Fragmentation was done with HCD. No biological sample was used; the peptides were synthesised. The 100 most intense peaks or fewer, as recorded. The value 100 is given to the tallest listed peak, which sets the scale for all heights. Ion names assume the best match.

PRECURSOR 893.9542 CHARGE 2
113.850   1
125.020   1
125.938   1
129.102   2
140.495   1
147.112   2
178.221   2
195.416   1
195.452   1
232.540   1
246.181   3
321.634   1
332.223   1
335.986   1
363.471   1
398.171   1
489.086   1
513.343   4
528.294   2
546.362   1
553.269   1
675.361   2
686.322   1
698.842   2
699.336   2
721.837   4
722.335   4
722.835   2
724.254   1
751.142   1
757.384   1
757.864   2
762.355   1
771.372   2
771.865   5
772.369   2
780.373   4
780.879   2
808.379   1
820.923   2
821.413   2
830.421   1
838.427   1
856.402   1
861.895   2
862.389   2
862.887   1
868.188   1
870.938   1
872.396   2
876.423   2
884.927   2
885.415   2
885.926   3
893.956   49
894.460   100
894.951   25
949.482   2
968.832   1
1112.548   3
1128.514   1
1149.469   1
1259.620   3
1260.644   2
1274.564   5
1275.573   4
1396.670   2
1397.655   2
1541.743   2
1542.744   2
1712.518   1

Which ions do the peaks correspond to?
894.46 is p++ isotope, 893.96 is p++, 1274.56 is b9, 771.87 is y12-NH3++, 722.34 is b11++ isotope, 721.84 is b11++, 780.37 is y12++, 1275.57 is b9 isotope, 513.34 is y5, 1112.55 is y9, 246.18 is y2, 1259.62 is y10, 780.88 is y12++ isotope, 722.84 is b11++ 2nd isotope, 1396.67 is y11, 129.10 is y1-H2O, 771.37 is b12++, 147.11 is y1, 1541.74 is b12, 949.48 is y8, 1542.74 is b12 isotope, 528.29 is b4, 675.36 is b5, 821.41 is b6-NH3, 772.37 is y12-NH3++ isotope, 698.84 is y11++, 838.43 is b6, 686.32 is b10++, 762.36 is b12-H2O++

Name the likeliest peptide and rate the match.
KVYHFYC[Carbamidomethyl]EFPAVVK (confidence 99%)

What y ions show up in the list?
y1, y2, y5, y8, y9, y10, y11 and y12.